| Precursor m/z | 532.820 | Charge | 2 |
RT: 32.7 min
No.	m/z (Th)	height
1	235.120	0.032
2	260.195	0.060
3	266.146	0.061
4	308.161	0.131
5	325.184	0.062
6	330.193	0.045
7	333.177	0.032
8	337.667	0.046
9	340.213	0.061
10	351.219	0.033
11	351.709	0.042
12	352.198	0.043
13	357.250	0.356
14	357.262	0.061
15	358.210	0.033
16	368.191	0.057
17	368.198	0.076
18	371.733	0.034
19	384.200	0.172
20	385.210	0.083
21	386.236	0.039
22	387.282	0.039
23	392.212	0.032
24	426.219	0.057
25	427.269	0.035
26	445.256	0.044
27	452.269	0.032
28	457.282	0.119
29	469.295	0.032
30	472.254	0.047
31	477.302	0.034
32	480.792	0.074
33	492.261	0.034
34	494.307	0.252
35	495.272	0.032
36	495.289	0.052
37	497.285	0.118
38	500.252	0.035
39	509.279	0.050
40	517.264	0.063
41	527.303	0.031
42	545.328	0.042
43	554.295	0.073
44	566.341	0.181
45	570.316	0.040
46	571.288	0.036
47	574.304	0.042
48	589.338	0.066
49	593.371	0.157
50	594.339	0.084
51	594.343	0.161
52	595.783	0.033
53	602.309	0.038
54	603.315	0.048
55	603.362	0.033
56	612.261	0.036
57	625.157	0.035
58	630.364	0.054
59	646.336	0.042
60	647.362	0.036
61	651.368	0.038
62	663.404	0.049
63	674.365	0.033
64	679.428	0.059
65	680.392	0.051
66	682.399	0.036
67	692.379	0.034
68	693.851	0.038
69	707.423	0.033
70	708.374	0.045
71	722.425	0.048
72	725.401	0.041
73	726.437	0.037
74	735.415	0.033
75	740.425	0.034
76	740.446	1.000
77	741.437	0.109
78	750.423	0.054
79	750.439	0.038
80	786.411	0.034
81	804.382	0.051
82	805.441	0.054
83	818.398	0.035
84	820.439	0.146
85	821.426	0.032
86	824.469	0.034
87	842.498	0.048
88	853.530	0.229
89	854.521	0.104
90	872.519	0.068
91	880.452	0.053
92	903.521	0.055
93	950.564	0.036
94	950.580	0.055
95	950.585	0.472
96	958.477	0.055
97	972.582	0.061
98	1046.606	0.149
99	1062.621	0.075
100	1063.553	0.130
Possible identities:
1. NPIFVHPLK, high
Elemental formula: C52H81N13O11
Theoretical neutral mass: 1063.6179 Da
Bond coverage: 7 of 8
Source protein: Aminopeptidase P family protein (D1632_08100, A0A3M7LA11)
Precursor neutral mass: 1063.625 Da
Order taken from the database: L8-K9
Fragment matches: 260.195 (y2), 357.250 (y3), 494.307 (y4), 593.371 (y5), 740.446 (y6), 853.530 (y7), 427.269 (y7²⁺), 950.580 (y8), 325.184 (b3), 472.254 (b4), 708.374 (b6), 805.441 (b7), 308.161 (b3-NH3), 554.295 (b5-NH3), 358.210 (int(PIF)), 384.200 (int(FVH)), 457.282 (int(PIFV)), 497.285 (int(IFVH)), 594.339 (int(PIFVH))

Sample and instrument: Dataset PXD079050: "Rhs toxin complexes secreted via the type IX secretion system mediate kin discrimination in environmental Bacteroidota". Biological source: Chryseobacterium nematophagum. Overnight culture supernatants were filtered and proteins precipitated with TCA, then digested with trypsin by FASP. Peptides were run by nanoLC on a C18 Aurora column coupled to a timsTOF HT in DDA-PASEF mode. Recorded for this sample: material: culture supernatant (secreted proteins); time: overnight culture; extract: TCA precipitation. Peptides were generated by digestion with trypsin. Source instrument: timsTOF HT.